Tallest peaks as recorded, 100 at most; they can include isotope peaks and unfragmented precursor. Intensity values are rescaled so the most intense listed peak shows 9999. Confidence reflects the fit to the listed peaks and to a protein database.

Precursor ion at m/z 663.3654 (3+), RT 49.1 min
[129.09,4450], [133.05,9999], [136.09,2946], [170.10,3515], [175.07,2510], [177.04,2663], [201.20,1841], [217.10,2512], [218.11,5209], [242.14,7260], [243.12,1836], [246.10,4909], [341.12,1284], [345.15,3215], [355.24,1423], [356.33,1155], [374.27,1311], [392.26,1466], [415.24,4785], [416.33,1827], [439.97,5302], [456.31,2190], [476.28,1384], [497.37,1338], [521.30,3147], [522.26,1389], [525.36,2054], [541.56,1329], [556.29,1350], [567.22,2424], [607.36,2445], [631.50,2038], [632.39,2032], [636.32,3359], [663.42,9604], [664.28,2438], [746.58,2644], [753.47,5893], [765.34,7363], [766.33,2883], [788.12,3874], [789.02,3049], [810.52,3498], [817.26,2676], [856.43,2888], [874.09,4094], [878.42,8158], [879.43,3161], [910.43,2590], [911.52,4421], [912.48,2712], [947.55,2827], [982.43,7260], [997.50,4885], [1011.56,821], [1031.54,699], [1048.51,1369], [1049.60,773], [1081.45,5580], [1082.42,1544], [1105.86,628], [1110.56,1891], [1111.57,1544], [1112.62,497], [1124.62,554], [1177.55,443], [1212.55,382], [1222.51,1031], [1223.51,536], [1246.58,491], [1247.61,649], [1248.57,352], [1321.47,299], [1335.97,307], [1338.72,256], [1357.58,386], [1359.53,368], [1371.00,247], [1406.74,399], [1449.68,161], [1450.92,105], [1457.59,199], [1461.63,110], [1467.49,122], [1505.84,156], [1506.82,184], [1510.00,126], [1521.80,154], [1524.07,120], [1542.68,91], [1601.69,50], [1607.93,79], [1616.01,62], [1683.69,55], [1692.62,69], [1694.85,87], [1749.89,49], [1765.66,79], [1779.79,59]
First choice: LQIKVNDEGIIEDARFK [near certain, 99%]
Molecular formula: C88H146N24O28 | Theoretical neutral mass: 1987.0738 Da | Mass error: +0.3 ppm | Matched intensity: 35% | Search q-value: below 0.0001 | Precursor neutral mass: 1987.074 Da
Peak identities: [(521.30, "y4"), (636.32, "y5"), (765.34, "y6"), (878.42, "y7"), (439.97, "y7^2+"), (1048.51, "y9"), (1177.55, "y10"), (1406.74, "y12"), (753.47, "y13^2+"), (817.26, "y14^2+"), (874.09, "y15^2+"), (242.14, "b2"), (355.24, "b3"), (997.50, "b9"), (1110.56, "b10"), (556.29, "b10^2+"), (1694.85, "b15"), (129.09, "y1-H2O"), (1031.54, "y9-NH3"), (522.26, "y4 isotope"), (766.33, "y6 isotope"), (879.43, "y7 isotope"), (1049.60, "y9 isotope"), (1111.57, "b10 isotope")]

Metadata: For digestion, trypsin was used. Peptides were fragmented with HCD and the spectra were recorded on Orbitrap Fusion. Fragment tolerance: 0.5 m/z.